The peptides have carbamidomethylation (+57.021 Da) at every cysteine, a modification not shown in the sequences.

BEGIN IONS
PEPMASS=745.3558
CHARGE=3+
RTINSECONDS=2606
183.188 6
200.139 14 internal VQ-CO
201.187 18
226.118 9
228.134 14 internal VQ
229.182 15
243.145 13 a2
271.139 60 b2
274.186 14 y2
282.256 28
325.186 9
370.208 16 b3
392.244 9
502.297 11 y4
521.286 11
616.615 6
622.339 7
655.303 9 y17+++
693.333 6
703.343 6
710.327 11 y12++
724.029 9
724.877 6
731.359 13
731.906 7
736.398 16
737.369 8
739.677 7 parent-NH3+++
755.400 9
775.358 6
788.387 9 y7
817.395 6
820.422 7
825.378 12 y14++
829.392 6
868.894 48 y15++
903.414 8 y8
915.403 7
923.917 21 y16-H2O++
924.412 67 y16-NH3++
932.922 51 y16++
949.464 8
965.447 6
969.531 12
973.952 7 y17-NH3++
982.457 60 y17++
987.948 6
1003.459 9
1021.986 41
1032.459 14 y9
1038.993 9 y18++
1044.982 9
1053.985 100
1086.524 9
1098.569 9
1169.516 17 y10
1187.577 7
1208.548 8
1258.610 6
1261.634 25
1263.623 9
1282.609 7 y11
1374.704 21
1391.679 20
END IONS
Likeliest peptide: [Carbamyl]-NIVQSTEHLHEDNGDVEVR
Confidence in the match: 99%
Runners-up: none
PTMs: carbamylation on the N-terminus
Intensity explained: 48%
Species: Homo sapiens
Order not shown by the fragments: T6-E7, N13-D15, V16-E17, V18-R19

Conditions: Species of origin: Homo sapiens. Experimental condition: strain: BT-474; material: cultured breast cancer cells; extract: full proteome, hydrophilic strong anion exchange fractionation; fraction: 20. Peptides were generated by digestion with trypsin. Frag. method: HCD.